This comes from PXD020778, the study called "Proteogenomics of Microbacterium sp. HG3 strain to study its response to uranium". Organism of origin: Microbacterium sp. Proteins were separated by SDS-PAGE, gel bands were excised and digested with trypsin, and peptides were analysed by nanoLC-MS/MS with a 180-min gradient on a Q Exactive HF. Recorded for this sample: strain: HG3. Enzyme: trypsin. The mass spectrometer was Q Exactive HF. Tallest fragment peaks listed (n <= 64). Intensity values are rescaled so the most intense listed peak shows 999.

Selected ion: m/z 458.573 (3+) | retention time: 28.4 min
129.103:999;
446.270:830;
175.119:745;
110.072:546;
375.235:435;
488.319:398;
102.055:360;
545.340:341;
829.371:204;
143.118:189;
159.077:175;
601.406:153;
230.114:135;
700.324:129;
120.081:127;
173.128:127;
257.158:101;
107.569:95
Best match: LDRDEAEVASLR 90%
Elemental formula: C56H96N18O22
Theoretical neutral mass: 1372.6947 Da
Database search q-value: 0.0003
Residues whose order the peaks leave open: L1-A6, S10-L11
Peak assignments:
- y(1), 175.12
- y(3), 375.24
- y(4), 446.27
- y(5), 545.34
- b(6), 700.32
- b(7), 829.37
- int(AS), 159.08
- imm E, 102.06